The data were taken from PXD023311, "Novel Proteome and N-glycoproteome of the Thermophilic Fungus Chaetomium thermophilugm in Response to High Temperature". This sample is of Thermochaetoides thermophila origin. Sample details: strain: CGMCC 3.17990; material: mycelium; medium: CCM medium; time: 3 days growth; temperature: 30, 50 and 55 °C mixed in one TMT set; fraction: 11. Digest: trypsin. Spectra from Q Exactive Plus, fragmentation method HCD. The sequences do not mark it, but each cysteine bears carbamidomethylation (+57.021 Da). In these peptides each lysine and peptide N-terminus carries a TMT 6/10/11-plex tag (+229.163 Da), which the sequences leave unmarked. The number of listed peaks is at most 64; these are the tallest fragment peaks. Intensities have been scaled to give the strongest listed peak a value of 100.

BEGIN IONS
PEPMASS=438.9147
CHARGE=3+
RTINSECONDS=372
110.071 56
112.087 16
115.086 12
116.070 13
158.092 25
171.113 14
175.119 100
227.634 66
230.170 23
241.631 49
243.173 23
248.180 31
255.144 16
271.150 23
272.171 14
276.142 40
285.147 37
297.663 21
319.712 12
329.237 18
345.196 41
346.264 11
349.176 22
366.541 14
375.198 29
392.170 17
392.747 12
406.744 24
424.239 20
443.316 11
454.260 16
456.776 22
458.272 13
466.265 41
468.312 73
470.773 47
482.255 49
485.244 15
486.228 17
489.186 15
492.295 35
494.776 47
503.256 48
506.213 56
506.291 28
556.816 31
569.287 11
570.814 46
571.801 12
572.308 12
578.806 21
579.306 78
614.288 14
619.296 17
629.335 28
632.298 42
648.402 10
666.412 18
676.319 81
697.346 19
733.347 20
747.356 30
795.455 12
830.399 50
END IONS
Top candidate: VRPTEQAER [very high, 99%]
Chemical formula: C52[13C]4H96N17[15N]O18 | Theoretical neutral mass: 1313.7255 Da | Intensity explained: 37% | Bonds covered: 8 of 8 | From protein: D-arabinitol dehydrogenase-like protein (CTHT_0013330, G0S1E7) | Position in protein: 75-83 | Protein's organism: Chaetomium thermophilum | Observed mass: 1313.722 Da | Order taken from the database: none
Explained peaks:
m/z 112.087: immonium R-NH3
m/z 158.092: y1-NH3
m/z 175.119: y1
m/z 230.170: cleaved tag
m/z 243.173: b2^2
m/z 329.237: b1
m/z 375.198: y3
m/z 406.744: b5^2
m/z 468.312: b2-NH3
m/z 470.773: b6^2
m/z 485.244: y4-H2O
m/z 486.228: y4-NH3
m/z 503.256: y4
m/z 506.291: b7^2
m/z 570.814: b8^2
m/z 614.288: y5-H2O
m/z 632.298: y5
m/z 666.412: b4-NH3
m/z 733.347: y6
m/z 795.455: b5-NH3
m/z 830.399: y7
Probable second peptide in the scan: DHSAGLNCGR/3 at m/z 439.22, with y3 392.170, b2 482.255, y4 506.213, b3 569.287, y5 619.296, y6 676.319, b5 697.346, y7 747.356